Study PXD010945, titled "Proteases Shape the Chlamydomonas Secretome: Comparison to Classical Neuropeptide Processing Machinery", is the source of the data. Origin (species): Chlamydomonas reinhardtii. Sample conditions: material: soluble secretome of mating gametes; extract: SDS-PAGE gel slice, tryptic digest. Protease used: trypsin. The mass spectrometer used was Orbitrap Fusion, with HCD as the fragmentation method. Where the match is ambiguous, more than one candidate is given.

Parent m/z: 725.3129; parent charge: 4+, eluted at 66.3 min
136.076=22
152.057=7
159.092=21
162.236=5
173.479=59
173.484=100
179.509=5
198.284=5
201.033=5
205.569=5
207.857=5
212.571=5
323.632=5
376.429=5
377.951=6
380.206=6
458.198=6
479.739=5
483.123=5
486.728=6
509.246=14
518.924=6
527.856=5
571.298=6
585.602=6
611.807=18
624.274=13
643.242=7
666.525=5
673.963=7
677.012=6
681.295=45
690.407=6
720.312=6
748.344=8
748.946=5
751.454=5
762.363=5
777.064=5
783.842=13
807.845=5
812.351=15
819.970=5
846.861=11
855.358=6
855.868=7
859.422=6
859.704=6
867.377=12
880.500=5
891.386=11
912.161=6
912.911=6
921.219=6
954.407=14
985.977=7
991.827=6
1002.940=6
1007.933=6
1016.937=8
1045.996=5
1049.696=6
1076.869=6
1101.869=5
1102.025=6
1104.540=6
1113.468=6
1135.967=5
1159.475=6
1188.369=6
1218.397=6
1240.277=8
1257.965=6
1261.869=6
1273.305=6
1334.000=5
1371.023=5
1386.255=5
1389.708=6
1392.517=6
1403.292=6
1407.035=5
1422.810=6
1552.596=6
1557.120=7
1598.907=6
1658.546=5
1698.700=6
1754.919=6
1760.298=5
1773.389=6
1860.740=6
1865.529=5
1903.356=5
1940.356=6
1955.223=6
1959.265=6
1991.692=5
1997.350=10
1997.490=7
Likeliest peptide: IAAGHNHC(+57.02)LAYDDQGSAYSWGN(+0.98)GGYGR 0.90
PTMs: carbamidomethylation on C8 and deamidation on N22; Elemental formula: C124H172N38O42S; Calculated monoisotopic mass: 2897.2212 Da; Precursor error: +0.4 ppm; Matched intensity: 23%; Cleavages seen: 9 of 26; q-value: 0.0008; Protein match: Regulator of chromosome condensation (CHLRE_17g742200v5, A8JEA7); Residues: 242-268; Species: Chlamydomonas reinhardtii; Precursor neutral mass: 2897.222 Da; Order not fixed by the main ion series: I1-Q14, G23-R27
What each peak is: 509.246 (y5), 624.274 (y6), 681.295 (y7), 867.377 (y8), 954.407 (y9), 783.842 (b14++), 812.351 (b15++), 855.868 (b16++), 891.386 (b17++), 846.861 (b16-H2O++), 136.076 (imm(Y)), 159.092 (imm(W))